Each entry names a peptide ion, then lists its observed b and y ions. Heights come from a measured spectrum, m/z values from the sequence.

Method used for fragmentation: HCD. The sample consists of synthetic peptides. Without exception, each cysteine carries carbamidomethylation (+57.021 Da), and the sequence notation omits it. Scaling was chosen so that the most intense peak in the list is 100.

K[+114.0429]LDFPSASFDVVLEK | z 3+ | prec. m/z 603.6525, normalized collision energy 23
BEGIN PEAKS
147.11;8 y_1,
276.16;10 y_2,
356.23;7 b_2,
358.19;10 b_5++,
389.24;19 y_3,
401.71;17 b_6++,
425.24;28 y_7++,
437.23;12 b_7++,
468.76;31 y_8++,
471.26;8 b_3,
480.74;25 b_8++,
488.31;21 y_4,
504.27;15 y_9++,
554.28;3 b_9++,
587.38;24 y_5,
596.32;24 y_11++,
611.79;13 b_10++,
618.32;60 b_4,
661.32;10 b_11++,
669.85;3 y_12++,
702.40;100 y_6,
710.86;5 b_12++,
715.38;2 b_5,
727.36;1 y_13++,
767.40;2 b_13++,
802.41;29 b_6,
831.92;1 b_14++,
849.47;62 y_7,
873.45;43 b_7,
936.50;74 y_8,
960.48;22 b_8,
1007.54;23 y_9,
1094.57;13 y_10,
1222.57;3 b_10,
1321.64;1 b_11
END PEAKS

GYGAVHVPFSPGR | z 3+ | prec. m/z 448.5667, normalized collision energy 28
BEGIN PEAKS
175.12;2 y_1,
221.09;14 b_2,
278.11;4 b_3,
329.19;9 y_3,
330.68;14 y_6++,
416.23;9 y_4,
448.74;13 y_8++,
498.27;4 y_9++,
533.79;3 y_10++,
562.30;66 y_11++,
563.29;17 y_5,
585.28;3 b_6,
660.35;100 y_6,
684.35;3 b_7,
759.41;14 y_7,
896.47;4 y_8
END PEAKS

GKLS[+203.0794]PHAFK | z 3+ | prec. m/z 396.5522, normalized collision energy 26
BEGIN PEAKS
147.11;17 y_1,
186.12;100 b_2,
294.18;18 y_2,
299.21;34 b_3,
300.17;5 y_5++,
343.69;2 b_5++,
365.22;19 y_3,
502.28;19 y_4,
599.33;69 y_5,
686.37;79 b_5
END PEAKS

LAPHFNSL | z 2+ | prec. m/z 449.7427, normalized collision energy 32
BEGIN PEAKS
110.07;42 immonium H,
132.10;94 y_1,
185.13;82 b_2,
219.13;92 y_2,
283.66;5 b_5++,
333.18;3 y_3,
419.24;14 b_4,
480.25;9 y_4,
566.31;8 b_5,
617.30;51 y_5,
680.35;17 b_6,
714.36;100 y_6,
767.38;18 b_7,
785.39;22 y_7
END PEAKS

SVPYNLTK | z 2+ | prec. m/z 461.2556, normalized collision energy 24
BEGIN PEAKS
187.11;13 b_2,
368.21;100 y_6++,
475.29;2 y_4,
638.35;3 y_5,
735.40;41 y_6
END PEAKS

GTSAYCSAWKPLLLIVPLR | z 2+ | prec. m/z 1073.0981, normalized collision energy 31
BEGIN PEAKS
175.12;13 y_1,
317.15;7 b_4,
385.26;24 y_3,
480.21;4 b_5,
484.32;12 y_4,
597.41;10 y_5,
640.24;3 b_6,
710.49;9 y_6,
727.27;3 b_7,
798.31;7 b_8,
823.58;5 y_7,
833.50;7 y_14++,
915.03;9 y_15++,
950.55;4 y_16++,
984.39;5 b_9,
994.06;4 y_17++,
1033.71;100 y_9,
1112.48;4 b_10,
1161.81;37 y_10,
1347.89;27 y_11,
1418.92;9 y_12,
1505.96;15 y_13,
1661.87;2 b_15,
1665.99;12 y_14,
1829.05;3 y_15
END PEAKS

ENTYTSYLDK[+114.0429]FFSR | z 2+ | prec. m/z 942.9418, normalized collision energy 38
BEGIN PEAKS
175.12;16 y_1,
244.09;35 b_2,
262.15;18 y_2,
345.14;27 b_3,
409.22;22 y_3,
508.20;1 b_4,
556.29;28 y_4,
609.25;1 b_5,
798.43;100 y_5,
913.45;46 y_6,
1026.54;53 y_7,
1189.60;42 y_8,
1276.63;73 y_9,
1377.68;69 y_10,
1540.74;18 y_11,
1641.79;6 y_12
END PEAKS

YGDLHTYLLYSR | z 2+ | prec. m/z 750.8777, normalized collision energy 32
BEGIN PEAKS
175.12;12 y_1,
221.09;5 b_2,
262.15;9 y_2,
336.12;60 b_3,
425.21;17 y_3,
449.20;4 b_4,
526.78;38 y_8++,
538.30;18 y_4,
583.32;12 y_9++,
586.26;22 b_5,
640.84;6 y_10++,
651.38;24 y_5,
669.35;12 y_11++,
687.31;12 b_6,
814.45;50 y_6,
850.37;4 b_7,
915.49;100 y_7,
963.46;6 b_8,
1052.55;43 y_8,
1076.54;5 b_9,
1165.64;3 y_9,
1239.60;2 b_10,
1280.66;2 y_10,
1337.68;2 y_11
END PEAKS

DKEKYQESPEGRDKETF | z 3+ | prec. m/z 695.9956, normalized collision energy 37
BEGIN PEAKS
166.09;84 y_1,
244.13;56 b_2,
267.13;74 y_2,
373.17;75 b_3,
398.20;4 y_6++,
426.71;10 y_7++,
501.27;21 b_4,
504.74;11 b_8++,
524.27;8 y_4,
539.76;52 y_9++,
553.26;4 b_9++,
583.28;19 y_10++,
664.33;18 b_5,
711.83;7 y_12++,
724.34;14 b_12++,
781.86;6 b_13++,
792.39;13 b_6,
793.36;28 y_13++,
795.40;10 y_6,
845.91;18 b_14++,
852.42;52 y_7,
857.41;27 y_14++,
910.43;15 b_15++,
921.43;9 b_7,
921.93;19 y_15++,
981.46;23 y_8,
1008.46;11 b_8,
1078.52;100 y_9,
1165.55;41 y_10,
1294.59;19 y_11
END PEAKS